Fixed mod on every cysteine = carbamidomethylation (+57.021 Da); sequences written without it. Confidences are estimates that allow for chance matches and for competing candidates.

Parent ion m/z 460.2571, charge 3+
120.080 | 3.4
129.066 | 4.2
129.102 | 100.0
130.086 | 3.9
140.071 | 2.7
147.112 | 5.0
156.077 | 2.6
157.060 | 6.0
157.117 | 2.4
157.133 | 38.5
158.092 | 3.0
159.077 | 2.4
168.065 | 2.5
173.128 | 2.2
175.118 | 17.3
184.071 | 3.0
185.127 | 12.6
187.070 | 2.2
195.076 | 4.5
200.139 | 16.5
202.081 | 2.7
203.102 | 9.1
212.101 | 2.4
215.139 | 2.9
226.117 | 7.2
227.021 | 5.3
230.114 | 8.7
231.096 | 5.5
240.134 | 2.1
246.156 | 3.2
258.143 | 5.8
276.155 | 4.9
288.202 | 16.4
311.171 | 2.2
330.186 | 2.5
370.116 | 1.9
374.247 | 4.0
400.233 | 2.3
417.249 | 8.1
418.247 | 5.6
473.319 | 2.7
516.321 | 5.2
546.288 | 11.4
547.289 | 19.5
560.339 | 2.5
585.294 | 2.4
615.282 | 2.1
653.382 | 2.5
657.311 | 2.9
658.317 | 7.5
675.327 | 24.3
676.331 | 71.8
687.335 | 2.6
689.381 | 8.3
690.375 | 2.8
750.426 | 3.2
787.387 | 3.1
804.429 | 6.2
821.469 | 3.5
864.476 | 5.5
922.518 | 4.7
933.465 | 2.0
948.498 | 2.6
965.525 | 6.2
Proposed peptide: ALTQTGGPHVK[Carbamyl]AR - probable, 90%
Formula: C58H99N21O18 | Calculated mass: 1377.7477 Da | Explained intensity: 24% | Bonds covered: 10 of 12 | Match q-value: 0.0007 | Protein match: Filamin-A (FLNA, P21333) | Location: 1284-1296 | Taxon: Homo sapiens | Neutral mass: 1377.749 Da | Order taken from the database: A1-L2
Assignments: 157.133 a2, 158.092 y1-NH3, 175.118 y1, 185.127 b2, 212.101 int. GGP, 246.156 y2, 400.233 y3-NH3, 417.249 y3, 516.321 y4, 547.289 y10^2, 653.382 y5, 750.426 y6, 864.476 y8, 948.498 y9-NH3, 965.525 y9

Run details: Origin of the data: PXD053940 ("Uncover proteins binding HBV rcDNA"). This one is from Homo sapiens. The sample was digested using trypsin. Fragmentation was carried out by HCD, with Orbitrap Exploris 480 as the instrument.